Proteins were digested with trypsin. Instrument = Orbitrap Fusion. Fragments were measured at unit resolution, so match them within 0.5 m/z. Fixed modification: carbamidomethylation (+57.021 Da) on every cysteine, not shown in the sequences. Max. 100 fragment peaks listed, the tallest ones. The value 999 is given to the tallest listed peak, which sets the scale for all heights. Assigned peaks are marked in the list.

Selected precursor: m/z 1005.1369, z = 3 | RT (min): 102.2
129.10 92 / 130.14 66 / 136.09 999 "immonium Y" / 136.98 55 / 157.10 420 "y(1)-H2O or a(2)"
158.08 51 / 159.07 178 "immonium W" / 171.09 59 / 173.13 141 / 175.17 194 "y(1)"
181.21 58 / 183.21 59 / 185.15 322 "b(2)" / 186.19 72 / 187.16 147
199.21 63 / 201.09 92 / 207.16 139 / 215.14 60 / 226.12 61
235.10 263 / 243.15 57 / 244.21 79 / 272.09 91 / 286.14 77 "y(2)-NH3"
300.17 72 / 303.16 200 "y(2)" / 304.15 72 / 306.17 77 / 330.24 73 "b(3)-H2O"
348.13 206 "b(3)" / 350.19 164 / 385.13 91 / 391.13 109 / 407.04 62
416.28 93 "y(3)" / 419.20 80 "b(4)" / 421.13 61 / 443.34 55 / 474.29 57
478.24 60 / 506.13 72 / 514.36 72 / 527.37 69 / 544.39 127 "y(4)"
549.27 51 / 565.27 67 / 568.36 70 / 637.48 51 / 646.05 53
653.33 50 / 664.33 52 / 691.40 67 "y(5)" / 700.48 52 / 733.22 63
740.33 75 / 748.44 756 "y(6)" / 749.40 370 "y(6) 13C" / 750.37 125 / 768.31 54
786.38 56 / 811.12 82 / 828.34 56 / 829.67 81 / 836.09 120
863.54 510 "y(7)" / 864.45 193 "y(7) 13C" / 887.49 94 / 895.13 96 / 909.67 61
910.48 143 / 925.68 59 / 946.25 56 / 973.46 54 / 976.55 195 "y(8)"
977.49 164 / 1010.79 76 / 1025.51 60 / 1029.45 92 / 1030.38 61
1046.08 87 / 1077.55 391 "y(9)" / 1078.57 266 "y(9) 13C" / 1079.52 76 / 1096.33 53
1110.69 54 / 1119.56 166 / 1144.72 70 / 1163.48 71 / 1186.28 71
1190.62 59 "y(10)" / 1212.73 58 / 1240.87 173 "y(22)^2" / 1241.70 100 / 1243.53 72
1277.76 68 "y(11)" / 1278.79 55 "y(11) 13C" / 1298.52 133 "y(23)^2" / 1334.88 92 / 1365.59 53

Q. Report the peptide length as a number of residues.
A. The peptide has 27 residues.

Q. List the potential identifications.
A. IAYADGWFAEAHDDSSSITLDGFQIQR, very high

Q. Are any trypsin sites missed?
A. None present.

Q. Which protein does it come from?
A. Putative Rieske 2Fe-2S iron-sulfur protein MSMEG_6410/MSMEI_6242 (MSMEG_6410, A0R635), residues 443 to 469.